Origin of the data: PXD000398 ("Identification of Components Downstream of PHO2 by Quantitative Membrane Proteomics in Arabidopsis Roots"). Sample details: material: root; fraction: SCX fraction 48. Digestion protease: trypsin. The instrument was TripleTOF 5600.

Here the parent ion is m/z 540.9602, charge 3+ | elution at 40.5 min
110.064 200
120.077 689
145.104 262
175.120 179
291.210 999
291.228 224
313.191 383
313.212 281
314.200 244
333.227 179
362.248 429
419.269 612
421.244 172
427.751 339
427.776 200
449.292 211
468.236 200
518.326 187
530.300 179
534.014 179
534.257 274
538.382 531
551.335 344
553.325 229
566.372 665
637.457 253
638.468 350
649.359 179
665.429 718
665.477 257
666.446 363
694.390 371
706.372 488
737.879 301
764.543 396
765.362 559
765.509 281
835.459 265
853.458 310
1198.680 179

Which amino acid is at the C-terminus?
That is lysine (K).

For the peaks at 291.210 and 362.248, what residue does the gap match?
Observed difference: 71.038. Matching residue: alanine (A). Residue mass: 71.037.

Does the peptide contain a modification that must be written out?
Yes: an iTRAQ 4-plex tag on the N-terminus and an iTRAQ 4-plex tag on K12.

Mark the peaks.
y1 = 291.210, Imm-F = 120.077, y2 = 362.248, b5 = 694.390, y3 = 449.292, b3 = 468.236, y5 = 649.359, b6^2 = 421.244

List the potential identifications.
* [iTRAQ4plex]-EHGLIFMEASAK[iTRAQ4plex] | 99%